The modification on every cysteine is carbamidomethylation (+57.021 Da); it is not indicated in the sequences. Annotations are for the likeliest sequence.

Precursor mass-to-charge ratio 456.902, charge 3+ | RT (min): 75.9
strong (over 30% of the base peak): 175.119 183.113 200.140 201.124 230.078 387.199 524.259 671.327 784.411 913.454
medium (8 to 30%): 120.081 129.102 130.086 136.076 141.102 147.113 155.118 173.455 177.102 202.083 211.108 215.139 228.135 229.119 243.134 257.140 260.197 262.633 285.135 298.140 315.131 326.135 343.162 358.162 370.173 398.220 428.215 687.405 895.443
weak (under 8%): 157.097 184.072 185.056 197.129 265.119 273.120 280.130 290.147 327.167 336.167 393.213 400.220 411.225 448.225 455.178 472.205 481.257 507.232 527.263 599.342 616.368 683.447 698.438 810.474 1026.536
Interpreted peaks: 387.199 -> y3, 671.327 -> y5, 201.124 -> internal-DI-CO, 175.119 -> y1, 524.259 -> y4, 913.454 -> y7, 784.411 -> y6, 200.140 -> a2, 230.078 -> internal-ND, 120.081 -> imm(F), 229.119 -> internal-DI, 215.139 -> internal-IE-CO, 370.173 -> y3-NH3, 343.162 -> b3, 285.135 -> internal-FH, 262.633 -> y4^2, 228.135 -> b2, 243.134 -> internal-IE, 211.108 -> b2-NH3, 358.162 -> internal-DIE, 326.135 -> b3-NH3, 202.083 -> internal-ND-CO, 257.140 -> internal-FH-CO, 895.443 -> y7-H2O, 398.220 -> internal-IFH, 472.205 -> internal-NDIE, 336.167 -> y5^2, 290.147 -> y2, 273.120 -> y2-NH3, 527.263 -> internal-EIFH, 1026.536 -> y8, 448.225 -> y7-H2O^2, 507.232 -> y4-NH3
Leading candidate: LNDIEIFHPDR
Posterior probability: 99%
Modified residues: none
Theoretical neutral mass: 1367.6834 Da
Explained intensity: 72%
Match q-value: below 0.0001
Protein: Signal recognition particle protein (ffh, D5RDD1)
Position in protein: 278-288
Taxon: Fusobacterium nucleatum
Observed mass: 1367.684 Da
Residues whose order the peaks leave open: L1-N2

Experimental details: Organism: Fusobacterium nucleatum subsp. nucleatum ATCC 23726. Recorded for this sample: strain: ATCC 23726; material: cells; genome: NZ_CP028109.1. Protease for the digest: trypsin. Setup: Orbitrap Fusion, HCD.